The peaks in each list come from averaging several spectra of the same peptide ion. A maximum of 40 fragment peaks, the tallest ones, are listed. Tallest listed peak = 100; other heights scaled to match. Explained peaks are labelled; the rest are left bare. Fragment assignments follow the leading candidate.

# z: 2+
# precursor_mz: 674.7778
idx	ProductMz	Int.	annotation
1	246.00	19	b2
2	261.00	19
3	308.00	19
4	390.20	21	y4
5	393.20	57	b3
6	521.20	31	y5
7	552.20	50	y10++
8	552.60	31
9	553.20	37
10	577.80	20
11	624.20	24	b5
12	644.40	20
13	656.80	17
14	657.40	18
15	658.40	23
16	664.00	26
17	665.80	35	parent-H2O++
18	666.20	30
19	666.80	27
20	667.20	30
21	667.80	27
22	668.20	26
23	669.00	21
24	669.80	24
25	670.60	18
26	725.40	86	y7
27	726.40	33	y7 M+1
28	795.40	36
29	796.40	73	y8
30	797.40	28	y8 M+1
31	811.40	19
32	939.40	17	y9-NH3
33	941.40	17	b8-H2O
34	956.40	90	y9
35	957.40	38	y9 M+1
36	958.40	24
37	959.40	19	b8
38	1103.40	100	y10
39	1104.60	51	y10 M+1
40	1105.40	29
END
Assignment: NMFC[Carbamidomethyl]AGFMEGGK, confident
Mods: carbamidomethylation on C4
Molecular formula: C57H85N15O17S3
Bonds covered: 6 of 11
Residues whose order the peaks leave open: N1-M2, G6-F7, E9-K12

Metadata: The sample material stems from Danio rerio. Peptides were fragmented with CID. The fragment scans are low resolution (about ±0.5 m/z).